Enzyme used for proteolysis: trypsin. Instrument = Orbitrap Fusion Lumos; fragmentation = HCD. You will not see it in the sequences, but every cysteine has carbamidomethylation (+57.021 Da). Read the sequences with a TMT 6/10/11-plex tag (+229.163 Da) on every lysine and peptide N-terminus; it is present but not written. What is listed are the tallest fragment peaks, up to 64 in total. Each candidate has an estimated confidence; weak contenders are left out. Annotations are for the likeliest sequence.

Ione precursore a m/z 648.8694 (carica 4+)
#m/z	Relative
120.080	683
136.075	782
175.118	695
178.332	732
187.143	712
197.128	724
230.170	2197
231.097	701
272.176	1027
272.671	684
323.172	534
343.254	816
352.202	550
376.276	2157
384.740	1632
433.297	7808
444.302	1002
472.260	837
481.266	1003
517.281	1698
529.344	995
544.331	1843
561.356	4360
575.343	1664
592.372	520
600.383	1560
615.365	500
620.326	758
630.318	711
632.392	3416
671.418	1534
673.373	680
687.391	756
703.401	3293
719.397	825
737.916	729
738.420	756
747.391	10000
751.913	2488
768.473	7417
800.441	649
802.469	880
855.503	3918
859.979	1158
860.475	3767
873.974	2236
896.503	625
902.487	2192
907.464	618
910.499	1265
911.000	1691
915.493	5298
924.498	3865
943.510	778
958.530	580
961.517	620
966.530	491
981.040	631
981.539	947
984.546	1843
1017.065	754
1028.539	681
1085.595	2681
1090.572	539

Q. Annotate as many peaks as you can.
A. y1 (376.276); y2 (433.297); y3 (561.356); y4 (632.392); y16 3+ (673.373); b1 (343.254); b2 (444.302); b3 (575.343); b4 (703.401); b5 (802.469); b10 2+ (687.391); b11 2+ (751.913); b12 2+ (800.441); b13 2+ (873.974); b14 2+ (924.498); b15 2+ (981.040); y3-NH3 (544.331); y3-NH3 2+ (272.671); y4-NH3 (615.365); b7-H2O (958.530); b14-H2O 2+ (915.493); F immonium (120.080); intact tag (230.170); b15 2+ 13C (981.539)

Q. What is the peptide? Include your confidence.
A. LTMQVSSLQREPFTIAQGK
Conf.: 99%
Likely co-fragmented peptide: EASMVITESPAALQLR, charge 3, m/z 649.03; its peaks: y1 (175.118); b3 (517.281); y4 (529.344); y5 (600.383); y6 (671.418); b5 (747.391); y7 (768.473); y8 (855.503); b6 (860.475); b7 (961.517); y9 (984.546); y10 (1085.595); b8 (1090.572)